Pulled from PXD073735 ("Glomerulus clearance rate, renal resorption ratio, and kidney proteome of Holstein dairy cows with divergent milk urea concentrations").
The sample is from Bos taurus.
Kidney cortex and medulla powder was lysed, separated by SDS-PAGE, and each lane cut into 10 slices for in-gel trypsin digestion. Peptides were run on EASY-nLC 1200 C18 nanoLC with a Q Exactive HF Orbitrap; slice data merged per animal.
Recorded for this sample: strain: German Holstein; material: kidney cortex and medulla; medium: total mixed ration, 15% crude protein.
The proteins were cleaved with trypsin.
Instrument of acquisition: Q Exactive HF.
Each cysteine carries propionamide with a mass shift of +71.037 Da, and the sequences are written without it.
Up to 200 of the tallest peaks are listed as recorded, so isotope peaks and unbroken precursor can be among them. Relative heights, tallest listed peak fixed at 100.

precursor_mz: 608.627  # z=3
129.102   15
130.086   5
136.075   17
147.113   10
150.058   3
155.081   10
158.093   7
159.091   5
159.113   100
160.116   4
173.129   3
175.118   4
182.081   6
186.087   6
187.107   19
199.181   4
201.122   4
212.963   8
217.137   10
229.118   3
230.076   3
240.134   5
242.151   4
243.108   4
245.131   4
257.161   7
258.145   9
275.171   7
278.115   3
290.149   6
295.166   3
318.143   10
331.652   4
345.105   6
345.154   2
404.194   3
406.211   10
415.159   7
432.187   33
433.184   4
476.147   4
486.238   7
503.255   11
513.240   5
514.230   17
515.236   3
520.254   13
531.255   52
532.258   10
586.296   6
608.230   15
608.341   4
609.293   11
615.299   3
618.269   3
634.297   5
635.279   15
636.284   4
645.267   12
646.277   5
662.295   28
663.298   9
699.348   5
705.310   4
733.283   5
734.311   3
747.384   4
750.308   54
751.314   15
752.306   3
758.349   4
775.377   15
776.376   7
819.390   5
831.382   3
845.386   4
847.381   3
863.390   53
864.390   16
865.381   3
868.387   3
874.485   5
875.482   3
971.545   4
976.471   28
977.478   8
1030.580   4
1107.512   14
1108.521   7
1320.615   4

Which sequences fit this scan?
1. SVPGYNVMILDDNMQK (99%)

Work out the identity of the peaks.
129.10 -> y1-H2O, 130.09 -> y1-NH3, 136.08 -> immonium Y, 147.11 -> y1, 155.08 -> int. PG, 159.11 -> a2, 160.12 -> a2 isotope, 187.11 -> b2, 201.12 -> int. LD-CO, 217.14 -> int. MI-CO, 229.12 -> int. LD, 230.08 -> int. DN, 245.13 -> int. MI, 257.16 -> y2-H2O, 258.15 -> y2-NH3, 275.17 -> y2, 278.12 -> int. YN, 318.14 -> y5++, 345.11 -> int. DDN, 406.21 -> y3, 432.19 -> int. PGYN, 476.15 -> int. DDNM, 486.24 -> b5-H2O, 520.25 -> y4, 531.26 -> int. PGYNV, 532.26 -> int. PGYNV isotope, 635.28 -> y5, 636.28 -> y5 isotope, 662.30 -> int. PGYNVM, 663.30 -> int. PGYNVM isotope, 699.35 -> b7-H2O, 733.28 -> y6-NH3, 750.31 -> y6, 751.31 -> y6 isotope, 819.39 -> y14++, 845.39 -> y7-H2O, 863.39 -> y7, 864.39 -> y7 isotope, 976.47 -> y8, 977.48 -> y8 isotope, 1107.51 -> y9, 1108.52 -> y9 isotope, 1320.62 -> y11

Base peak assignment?
m/z 159.113: a2, the first 2 residues (SV), charge 1+, minus CO.

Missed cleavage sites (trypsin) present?
There are none.

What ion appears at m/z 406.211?
The peak at m/z 406.211 is assigned to y3, which represents the last 3 residues (MQK), charge 1+.

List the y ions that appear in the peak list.
y1, y2, y3, y4, y5, y6, y7, y8, y9, y11 and y14.